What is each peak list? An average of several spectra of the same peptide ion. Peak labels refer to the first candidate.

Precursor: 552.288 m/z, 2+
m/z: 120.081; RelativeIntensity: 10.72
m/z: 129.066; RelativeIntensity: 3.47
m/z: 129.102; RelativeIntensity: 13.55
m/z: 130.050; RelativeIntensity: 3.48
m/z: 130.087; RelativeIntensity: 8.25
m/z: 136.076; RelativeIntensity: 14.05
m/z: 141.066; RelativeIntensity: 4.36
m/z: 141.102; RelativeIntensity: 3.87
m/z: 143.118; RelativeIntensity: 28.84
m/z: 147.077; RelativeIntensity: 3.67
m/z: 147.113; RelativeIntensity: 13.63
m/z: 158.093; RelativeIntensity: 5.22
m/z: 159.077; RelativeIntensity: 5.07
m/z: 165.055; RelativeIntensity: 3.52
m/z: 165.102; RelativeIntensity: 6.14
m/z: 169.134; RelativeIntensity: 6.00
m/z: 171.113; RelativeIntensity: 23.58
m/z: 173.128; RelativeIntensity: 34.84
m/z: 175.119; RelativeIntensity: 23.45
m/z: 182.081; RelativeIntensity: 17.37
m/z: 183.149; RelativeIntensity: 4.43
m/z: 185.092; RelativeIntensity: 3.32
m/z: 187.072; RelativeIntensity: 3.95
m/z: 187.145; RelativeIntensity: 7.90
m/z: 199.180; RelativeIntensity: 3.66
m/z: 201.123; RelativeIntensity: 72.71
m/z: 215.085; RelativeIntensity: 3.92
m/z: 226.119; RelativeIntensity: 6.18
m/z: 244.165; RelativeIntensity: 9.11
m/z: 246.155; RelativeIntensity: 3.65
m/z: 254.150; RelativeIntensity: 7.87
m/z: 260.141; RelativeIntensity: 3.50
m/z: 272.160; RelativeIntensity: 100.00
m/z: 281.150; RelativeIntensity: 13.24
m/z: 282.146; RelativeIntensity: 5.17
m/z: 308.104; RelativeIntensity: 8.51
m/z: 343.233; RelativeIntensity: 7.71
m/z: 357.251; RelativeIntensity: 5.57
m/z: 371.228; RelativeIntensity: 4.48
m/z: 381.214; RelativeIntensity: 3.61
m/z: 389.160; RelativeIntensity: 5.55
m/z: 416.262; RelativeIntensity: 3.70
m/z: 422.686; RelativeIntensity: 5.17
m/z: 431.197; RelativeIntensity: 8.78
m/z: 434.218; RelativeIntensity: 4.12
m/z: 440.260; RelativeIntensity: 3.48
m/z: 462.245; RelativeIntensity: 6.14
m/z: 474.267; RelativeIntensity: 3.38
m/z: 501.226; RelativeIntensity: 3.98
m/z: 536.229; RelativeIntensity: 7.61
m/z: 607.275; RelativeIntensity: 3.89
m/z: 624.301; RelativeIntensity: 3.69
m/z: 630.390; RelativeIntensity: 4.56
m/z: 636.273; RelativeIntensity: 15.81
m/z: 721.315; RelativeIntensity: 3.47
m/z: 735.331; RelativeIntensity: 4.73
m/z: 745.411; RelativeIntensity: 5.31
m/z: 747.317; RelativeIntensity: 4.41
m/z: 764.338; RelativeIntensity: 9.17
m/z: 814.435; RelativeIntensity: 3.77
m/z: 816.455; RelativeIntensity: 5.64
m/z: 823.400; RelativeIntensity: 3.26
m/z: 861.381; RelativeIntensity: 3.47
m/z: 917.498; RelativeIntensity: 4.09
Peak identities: 158.093 is y1-NH3+ | 159.077 is a2+ | 175.119 is y1+ | 187.072 is b2+ | 416.262 is y4+ | 630.390 is y6+ | 745.411 is y7+ | 816.455 is y8+ | 917.498 is y9+
Best hit: GETADTLAGLR [0.90]
Modifications: none
Monoisotopic mass: 1102.5619 Da
Share of listed intensity explained: 10%
Source protein: Glutamine--fructose-6-phosphate aminotransferase [isomerizing] (glmS, P17169)

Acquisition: organism=Escherichia coli. Method used for fragmentation: HCD.